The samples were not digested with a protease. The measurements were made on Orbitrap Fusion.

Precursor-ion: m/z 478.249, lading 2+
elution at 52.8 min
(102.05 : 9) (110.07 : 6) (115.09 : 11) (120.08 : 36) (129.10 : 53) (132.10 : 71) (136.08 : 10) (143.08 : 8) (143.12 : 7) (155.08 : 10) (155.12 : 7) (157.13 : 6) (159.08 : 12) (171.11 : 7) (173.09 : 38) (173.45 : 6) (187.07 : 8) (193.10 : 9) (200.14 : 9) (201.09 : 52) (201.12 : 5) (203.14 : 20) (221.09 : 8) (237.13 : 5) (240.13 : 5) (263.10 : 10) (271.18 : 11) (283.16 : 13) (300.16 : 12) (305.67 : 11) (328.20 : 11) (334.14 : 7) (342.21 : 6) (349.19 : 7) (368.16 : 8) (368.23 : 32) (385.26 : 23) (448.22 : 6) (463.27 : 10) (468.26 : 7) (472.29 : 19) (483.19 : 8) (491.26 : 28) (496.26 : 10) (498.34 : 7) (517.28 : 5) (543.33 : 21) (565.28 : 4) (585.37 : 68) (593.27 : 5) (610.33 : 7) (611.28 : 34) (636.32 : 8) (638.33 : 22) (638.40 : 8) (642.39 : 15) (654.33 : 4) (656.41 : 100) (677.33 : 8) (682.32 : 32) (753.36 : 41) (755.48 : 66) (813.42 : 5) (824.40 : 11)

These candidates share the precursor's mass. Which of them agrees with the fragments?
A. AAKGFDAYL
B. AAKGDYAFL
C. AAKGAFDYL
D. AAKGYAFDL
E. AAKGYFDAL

E = AAKGYFDAL. Matches (b and y ions) = 6 for A, 7 for B, 6 for C, 7 for D and 10 for E.

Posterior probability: 99%
Identified fragments: 132.10: y1; 753.36: b7; 120.08: F immonium; 491.26: b5; 638.33: b6; 203.14: y2; 300.16: y3-H2O; 271.18: b3; 115.09: a2; 328.20: b4; 824.40: b8; 463.27: a5; 496.26: internal-KGYF; 136.08: Y immonium; 483.19: internal-GYFD; 368.16: internal-GYF; 143.08: b2; 610.33: a6; 334.14: internal-FDA; 349.19: internal-KGY; 813.42: y7
Likely co-fragmented peptide: AEVASLPRL, charge 2, m/z 478.28; its peaks: 201.09: b2; 385.26: y3; 498.34: y4; 585.37: y5; 656.41: y6; 755.48: y7